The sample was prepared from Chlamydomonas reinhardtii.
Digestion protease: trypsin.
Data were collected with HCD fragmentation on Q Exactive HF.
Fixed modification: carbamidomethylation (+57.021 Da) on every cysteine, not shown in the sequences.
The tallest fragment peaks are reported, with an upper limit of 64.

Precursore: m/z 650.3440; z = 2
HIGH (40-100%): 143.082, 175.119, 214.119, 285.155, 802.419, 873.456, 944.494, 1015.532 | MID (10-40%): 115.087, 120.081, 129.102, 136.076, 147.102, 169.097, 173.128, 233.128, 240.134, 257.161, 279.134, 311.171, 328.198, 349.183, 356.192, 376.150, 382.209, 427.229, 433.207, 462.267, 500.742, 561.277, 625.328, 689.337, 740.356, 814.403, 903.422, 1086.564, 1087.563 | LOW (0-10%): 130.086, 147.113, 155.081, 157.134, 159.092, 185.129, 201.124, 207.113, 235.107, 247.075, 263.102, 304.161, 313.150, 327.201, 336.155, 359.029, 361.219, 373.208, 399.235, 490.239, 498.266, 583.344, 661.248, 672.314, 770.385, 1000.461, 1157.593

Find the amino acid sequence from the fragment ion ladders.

Precursor m/z 650.3440, charge 2+, neutral mass 1298.673 Da.

y series from the C-terminal end, starting value H2O + H+ (19.018):
y1 175.119: +156.101 = R
y2 304.161: +129.042 = E
y3 490.239: +186.078 = W
y4 561.277: +71.038 = A
y5 689.337: +128.060 = Q
y6 802.419: +113.082 = L/I
y7 873.456: +71.037 = A
y8 944.494: +71.038 = A
y9 1015.532: +71.038 = A
y10 1086.564: +71.032 = A
Delta mass, final y ion to intact peptide (MH+): 213.12 = a gap (could be G + R, or N + V, in either order)

The b series goes from the N-terminus, and its starting value is a proton (1.007):
b2 143.082: +142.075 = a gap consistent with A + A
b3 214.119: +71.037 = A
b4 285.155: +71.036 = A
b5 356.192: +71.037 = A
b6 427.229: +71.037 = A
b7 498.266: +71.037 = A

These singly charged ions give only part of the sequence: [gap 142.075]AAAAALQAWER. L = Leu or Ile.

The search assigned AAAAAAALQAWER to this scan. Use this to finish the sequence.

142.075: AA, 142.074 by calculation
Whole peptide: calculated 1298.673 Da, measured 1298.673.

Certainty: very strong
Fragment matches:
a2: 115.087
b2: 143.082
internal AL-CO: 157.134
imm W: 159.092
y1: 175.119
internal AL: 185.129
b3: 214.119
a4: 257.161
b4: 285.155
y2: 304.161
internal AAAL: 327.201
a5: 328.198
b5: 356.192
a6: 399.235
b6: 427.229
y3: 490.239
b7: 498.266
y4: 561.277
y5-NH3: 672.314
y5: 689.337
y6: 802.419
y7: 873.456
y8: 944.494
y9: 1015.532
y10: 1086.564
y10 iso1: 1087.563